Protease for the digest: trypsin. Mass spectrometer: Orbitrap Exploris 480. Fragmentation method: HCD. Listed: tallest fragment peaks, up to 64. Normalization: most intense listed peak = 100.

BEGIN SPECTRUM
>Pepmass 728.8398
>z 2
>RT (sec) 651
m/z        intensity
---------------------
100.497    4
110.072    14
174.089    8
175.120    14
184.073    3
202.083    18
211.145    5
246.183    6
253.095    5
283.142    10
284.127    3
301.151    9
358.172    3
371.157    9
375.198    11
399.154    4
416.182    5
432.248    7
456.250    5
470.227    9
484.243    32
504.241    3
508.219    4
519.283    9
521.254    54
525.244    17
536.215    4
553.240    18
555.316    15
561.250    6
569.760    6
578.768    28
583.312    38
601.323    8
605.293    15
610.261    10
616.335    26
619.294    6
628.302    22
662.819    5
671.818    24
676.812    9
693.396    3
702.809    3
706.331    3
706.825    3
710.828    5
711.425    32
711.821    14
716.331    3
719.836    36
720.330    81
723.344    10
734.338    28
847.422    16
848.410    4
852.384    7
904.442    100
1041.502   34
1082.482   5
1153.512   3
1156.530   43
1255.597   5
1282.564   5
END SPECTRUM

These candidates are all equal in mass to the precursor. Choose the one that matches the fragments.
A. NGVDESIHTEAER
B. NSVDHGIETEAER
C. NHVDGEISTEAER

NSVDHGIETEAER, choice B. b and y ion matches: 9 for A, 24 for B and 9 for C.

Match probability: 99%
Peak identities:
| m/z | ion |
|---|---|
| 110.072 | immonium H |
| 174.089 | a2 |
| 175.120 | y1 |
| 184.073 | b2-H2O |
| 202.083 | b2 |
| 253.095 | int DH |
| 283.142 | b3-H2O |
| 284.127 | b3-NH3 |
| 301.151 | b3 |
| 358.172 | y3-NH3 |
| 375.198 | y3 |
| 399.154 | b4-NH3 |
| 416.182 | b4 |
| 504.241 | y4 |
| 521.254 | y9²⁺ |
| 525.244 | a5 |
| 536.215 | b5-NH3 |
| 553.240 | b5 |
| 569.760 | y10-H2O²⁺ |
| 578.768 | y10²⁺ |
| 605.293 | y5 |
| 610.261 | b6 |
| 619.294 | y11-H2O²⁺ |
| 628.302 | y11²⁺ |
| 662.819 | y12-H2O²⁺ |
| 671.818 | y12²⁺ |
| 716.331 | y6-H2O |
| 719.836 | parent-H2O²⁺ |
| 720.330 | parent-NH3²⁺ |
| 723.344 | b7 |
| 734.338 | y6 |
| 847.422 | y7 |
| 852.384 | b8 |
| 904.442 | y8 |
| 1041.502 | y9 |
| 1082.482 | b10 |
| 1153.512 | b11 |
| 1156.530 | y10 |
| 1255.597 | y11 |
| 1282.564 | b12 |